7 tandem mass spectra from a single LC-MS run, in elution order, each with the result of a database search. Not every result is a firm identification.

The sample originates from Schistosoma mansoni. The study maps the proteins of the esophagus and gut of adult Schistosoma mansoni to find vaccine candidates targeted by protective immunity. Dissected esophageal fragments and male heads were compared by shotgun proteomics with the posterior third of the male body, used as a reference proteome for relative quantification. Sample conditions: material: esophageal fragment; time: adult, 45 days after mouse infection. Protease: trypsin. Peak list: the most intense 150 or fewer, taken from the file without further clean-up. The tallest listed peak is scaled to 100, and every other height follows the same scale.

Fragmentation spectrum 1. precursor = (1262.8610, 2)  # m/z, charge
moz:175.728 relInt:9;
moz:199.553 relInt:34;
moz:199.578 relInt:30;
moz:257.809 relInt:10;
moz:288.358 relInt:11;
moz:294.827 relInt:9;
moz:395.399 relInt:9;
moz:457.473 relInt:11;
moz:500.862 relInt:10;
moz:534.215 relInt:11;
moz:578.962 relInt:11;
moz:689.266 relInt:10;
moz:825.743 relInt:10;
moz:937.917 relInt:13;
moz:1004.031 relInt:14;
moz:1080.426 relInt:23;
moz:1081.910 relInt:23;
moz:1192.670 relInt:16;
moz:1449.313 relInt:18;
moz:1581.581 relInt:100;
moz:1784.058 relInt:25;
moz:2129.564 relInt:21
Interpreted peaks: no assignments
Peptide matches: no peptide assigned

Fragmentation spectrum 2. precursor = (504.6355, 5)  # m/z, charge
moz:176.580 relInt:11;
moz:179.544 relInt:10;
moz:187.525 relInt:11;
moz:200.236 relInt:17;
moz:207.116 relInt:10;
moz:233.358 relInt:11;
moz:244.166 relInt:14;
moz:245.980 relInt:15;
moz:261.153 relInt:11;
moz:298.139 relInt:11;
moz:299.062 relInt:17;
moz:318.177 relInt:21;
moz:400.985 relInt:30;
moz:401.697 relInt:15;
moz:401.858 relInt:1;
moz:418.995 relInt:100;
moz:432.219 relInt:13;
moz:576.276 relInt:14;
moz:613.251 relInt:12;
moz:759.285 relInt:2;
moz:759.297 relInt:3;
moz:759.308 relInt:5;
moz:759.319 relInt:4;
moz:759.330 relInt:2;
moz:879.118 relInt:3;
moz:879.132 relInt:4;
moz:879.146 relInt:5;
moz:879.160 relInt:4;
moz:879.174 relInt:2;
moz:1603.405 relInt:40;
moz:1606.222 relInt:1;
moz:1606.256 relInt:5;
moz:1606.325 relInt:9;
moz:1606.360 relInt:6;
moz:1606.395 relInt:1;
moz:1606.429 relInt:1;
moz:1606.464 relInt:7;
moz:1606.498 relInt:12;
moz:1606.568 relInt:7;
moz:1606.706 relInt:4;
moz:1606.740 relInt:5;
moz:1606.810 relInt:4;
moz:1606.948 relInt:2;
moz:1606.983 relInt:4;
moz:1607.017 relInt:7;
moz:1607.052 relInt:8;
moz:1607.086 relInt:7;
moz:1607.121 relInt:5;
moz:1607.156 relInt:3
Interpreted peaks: no assignments
Peptide matches: not identified

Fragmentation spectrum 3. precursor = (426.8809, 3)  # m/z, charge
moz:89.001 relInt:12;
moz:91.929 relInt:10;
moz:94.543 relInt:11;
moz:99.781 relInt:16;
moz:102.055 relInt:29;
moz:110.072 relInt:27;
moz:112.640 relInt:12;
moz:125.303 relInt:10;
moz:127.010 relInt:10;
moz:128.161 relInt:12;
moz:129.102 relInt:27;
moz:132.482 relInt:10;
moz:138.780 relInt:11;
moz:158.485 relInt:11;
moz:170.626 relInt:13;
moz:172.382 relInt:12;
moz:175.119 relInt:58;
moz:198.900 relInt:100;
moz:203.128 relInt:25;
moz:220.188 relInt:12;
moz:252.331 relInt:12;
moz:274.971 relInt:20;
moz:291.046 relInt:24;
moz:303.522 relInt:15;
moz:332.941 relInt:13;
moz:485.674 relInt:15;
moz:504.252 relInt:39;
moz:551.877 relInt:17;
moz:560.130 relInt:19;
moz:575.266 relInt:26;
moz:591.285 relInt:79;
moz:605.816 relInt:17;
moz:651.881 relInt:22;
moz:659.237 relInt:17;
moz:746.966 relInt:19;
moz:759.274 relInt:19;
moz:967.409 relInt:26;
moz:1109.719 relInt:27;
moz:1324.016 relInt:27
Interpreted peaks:
175.119 → y1
504.252 → y5
591.285 → y6
575.266 → b5
102.055 → immonium E
Peptide matches:
1. KESTEISGNASR (90%)
Mods: none | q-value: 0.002

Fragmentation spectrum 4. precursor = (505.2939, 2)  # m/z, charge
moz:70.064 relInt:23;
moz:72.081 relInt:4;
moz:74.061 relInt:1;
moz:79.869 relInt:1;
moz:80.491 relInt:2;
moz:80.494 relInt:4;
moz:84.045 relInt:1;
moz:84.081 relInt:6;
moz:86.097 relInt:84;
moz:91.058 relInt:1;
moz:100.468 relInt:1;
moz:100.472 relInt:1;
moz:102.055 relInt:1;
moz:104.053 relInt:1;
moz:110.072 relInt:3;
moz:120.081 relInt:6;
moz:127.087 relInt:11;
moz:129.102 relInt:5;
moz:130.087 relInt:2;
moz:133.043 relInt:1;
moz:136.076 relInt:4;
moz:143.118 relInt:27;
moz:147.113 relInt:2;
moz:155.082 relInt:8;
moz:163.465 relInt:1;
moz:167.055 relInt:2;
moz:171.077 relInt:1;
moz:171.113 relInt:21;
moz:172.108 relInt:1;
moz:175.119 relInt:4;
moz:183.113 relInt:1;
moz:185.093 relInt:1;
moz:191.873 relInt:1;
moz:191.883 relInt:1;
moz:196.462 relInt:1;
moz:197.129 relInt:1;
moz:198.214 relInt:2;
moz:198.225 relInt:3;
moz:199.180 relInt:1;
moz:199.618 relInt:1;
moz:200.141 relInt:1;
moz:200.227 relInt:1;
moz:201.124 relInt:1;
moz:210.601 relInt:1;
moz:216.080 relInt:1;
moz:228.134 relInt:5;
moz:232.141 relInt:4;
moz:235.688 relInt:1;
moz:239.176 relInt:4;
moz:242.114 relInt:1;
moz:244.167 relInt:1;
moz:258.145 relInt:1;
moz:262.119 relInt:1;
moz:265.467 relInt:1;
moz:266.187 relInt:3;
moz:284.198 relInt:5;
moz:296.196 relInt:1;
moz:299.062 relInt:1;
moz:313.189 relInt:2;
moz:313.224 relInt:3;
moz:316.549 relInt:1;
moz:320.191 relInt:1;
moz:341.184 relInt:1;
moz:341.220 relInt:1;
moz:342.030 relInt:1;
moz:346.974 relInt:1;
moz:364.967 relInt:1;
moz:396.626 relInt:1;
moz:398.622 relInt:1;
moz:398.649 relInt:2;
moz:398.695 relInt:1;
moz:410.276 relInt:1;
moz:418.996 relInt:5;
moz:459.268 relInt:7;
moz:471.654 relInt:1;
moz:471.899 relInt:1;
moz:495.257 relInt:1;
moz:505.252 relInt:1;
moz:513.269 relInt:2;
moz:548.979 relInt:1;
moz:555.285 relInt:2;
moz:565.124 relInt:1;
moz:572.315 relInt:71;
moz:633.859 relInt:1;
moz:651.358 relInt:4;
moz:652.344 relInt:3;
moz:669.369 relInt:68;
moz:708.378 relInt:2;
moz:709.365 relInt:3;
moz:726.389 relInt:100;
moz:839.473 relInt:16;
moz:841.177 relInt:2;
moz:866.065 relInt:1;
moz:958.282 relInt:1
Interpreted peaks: no assignments
Peptide matches: none found

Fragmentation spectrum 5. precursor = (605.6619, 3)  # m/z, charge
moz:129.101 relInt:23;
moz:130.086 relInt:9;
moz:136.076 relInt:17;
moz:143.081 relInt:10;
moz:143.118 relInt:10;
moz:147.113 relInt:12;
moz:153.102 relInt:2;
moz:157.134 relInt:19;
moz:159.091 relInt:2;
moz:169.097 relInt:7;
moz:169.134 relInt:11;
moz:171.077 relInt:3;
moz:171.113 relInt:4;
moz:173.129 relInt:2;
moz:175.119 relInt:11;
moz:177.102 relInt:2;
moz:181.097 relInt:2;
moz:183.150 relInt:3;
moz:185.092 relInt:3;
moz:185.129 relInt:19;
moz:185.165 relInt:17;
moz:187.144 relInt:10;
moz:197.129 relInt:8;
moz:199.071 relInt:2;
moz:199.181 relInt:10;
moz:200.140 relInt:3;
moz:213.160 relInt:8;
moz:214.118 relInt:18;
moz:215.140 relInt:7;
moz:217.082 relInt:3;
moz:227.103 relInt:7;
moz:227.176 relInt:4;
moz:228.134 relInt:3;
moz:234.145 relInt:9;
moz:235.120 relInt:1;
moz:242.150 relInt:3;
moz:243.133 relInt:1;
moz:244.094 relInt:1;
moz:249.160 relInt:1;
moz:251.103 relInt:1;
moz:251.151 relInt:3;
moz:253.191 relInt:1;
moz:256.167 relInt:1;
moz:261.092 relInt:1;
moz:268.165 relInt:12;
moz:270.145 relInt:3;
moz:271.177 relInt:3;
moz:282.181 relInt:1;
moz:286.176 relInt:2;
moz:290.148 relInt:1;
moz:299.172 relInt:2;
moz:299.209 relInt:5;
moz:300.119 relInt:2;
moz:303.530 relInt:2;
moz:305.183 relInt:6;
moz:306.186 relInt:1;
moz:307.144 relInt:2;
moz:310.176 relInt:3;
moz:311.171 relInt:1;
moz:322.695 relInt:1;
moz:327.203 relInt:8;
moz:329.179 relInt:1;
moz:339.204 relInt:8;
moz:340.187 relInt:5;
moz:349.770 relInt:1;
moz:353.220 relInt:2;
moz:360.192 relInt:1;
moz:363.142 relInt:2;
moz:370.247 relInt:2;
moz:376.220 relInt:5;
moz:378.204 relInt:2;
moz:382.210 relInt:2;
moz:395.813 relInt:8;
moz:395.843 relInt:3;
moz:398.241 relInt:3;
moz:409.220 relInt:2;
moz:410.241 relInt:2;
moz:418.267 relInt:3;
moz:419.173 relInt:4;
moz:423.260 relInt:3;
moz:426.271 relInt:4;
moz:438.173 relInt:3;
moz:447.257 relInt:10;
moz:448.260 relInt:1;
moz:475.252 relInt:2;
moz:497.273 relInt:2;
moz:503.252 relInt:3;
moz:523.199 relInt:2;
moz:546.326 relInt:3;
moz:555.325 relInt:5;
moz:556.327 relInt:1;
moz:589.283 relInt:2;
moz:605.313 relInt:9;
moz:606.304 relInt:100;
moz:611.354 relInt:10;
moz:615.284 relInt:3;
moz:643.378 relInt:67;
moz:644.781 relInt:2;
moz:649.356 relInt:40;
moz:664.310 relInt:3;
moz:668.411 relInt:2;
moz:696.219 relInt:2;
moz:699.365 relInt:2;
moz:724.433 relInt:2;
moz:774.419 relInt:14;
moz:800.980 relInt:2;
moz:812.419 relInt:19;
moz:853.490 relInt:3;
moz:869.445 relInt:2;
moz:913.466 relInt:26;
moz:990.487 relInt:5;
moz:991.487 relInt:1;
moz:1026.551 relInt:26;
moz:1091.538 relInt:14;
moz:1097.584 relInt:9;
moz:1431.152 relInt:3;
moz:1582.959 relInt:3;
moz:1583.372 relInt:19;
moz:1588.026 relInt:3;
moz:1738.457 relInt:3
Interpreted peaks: no assignments
Peptide matches: no peptide assigned

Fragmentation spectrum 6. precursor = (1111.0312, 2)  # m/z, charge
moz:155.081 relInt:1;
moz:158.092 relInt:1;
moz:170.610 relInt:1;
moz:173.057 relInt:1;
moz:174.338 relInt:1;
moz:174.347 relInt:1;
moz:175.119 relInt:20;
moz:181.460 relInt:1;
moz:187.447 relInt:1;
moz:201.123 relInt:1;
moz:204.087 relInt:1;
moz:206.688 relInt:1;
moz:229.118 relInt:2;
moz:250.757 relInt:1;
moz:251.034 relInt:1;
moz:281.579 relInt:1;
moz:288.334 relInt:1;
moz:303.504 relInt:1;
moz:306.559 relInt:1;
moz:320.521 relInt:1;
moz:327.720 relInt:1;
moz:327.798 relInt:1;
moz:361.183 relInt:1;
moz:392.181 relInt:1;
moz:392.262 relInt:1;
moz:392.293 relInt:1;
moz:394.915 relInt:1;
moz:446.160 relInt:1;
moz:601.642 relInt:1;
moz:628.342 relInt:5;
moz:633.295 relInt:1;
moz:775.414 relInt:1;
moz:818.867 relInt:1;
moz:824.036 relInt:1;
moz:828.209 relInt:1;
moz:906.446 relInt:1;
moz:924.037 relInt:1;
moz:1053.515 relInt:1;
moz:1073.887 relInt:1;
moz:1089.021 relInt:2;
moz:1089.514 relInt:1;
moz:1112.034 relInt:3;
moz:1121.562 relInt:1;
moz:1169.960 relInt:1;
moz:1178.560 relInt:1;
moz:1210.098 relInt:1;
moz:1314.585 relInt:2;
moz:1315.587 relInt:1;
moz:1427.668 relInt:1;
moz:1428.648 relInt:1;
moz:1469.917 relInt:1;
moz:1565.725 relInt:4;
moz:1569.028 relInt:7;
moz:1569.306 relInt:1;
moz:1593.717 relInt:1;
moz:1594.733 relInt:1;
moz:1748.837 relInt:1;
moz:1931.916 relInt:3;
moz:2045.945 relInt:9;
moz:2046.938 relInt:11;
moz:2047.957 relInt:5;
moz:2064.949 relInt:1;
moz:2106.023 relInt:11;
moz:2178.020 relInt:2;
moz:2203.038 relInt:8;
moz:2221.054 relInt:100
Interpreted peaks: no assignments
Peptide matches: unknown

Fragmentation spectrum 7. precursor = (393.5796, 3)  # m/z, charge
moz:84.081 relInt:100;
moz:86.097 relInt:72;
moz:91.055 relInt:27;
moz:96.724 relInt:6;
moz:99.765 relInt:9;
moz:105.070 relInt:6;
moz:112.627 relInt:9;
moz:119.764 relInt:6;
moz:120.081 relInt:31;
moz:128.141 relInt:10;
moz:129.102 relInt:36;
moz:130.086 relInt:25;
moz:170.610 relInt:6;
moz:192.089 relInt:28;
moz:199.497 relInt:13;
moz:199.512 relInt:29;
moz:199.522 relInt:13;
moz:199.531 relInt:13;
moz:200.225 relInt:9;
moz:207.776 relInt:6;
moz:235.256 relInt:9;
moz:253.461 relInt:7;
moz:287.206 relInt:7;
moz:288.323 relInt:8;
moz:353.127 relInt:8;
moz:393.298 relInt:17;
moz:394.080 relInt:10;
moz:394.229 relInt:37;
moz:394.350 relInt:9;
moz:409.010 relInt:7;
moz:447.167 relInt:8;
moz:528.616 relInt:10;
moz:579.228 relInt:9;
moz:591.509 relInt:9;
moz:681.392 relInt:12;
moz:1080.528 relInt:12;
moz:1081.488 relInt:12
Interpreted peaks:
129.102 → y1-H2O
130.086 → y1-NH3
84.081 → immonium K-NH3
86.097 → immonium L/I
Peptide matches:
1. KLSKELPHVK (60%)
2. anything else (40%)